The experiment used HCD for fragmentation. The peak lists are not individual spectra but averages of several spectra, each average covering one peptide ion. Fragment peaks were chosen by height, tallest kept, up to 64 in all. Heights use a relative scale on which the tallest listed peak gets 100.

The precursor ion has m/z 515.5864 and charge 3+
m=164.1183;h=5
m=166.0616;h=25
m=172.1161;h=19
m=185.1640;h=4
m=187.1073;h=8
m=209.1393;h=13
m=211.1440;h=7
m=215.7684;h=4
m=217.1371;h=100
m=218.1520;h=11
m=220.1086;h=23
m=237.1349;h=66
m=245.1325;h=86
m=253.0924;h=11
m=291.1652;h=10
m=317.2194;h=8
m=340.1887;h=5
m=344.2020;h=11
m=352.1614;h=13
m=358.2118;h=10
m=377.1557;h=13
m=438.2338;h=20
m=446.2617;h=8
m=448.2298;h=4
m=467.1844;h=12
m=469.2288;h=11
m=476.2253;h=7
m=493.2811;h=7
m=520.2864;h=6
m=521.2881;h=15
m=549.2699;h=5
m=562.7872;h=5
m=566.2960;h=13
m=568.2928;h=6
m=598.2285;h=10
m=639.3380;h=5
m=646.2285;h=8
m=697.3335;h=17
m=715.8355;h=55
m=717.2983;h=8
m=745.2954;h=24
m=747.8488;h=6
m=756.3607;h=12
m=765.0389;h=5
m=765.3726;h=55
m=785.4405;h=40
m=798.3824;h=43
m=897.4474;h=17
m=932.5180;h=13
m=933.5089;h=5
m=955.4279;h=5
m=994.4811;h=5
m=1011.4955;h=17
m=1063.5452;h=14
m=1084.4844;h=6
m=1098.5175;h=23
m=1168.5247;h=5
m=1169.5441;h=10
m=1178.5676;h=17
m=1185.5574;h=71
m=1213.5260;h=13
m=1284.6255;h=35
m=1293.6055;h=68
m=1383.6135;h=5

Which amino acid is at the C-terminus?
Lysine, K.

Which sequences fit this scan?
M[Oxidation]LVSSNVTMQFGSK
Reliability: secure

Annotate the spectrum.
291.1652 y3, 438.2338 y4, 549.2699 y5-17, 566.2960 y5, 697.3335 y6, 798.3824 y7, 897.4474 y8, 994.4811 y9-17, 1011.4955 y9, 1098.5175 y10, 1168.5247 y11-17, 1185.5574 y11, 1284.6255 y12, 1293.6055 b12-18

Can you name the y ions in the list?
y3, y4, y5, y6, y7, y8, y9, y10, y11 and y12.

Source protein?
Probable ATP-binding protein YbiT (ybiT, P0A9U3), residues 1 to 14.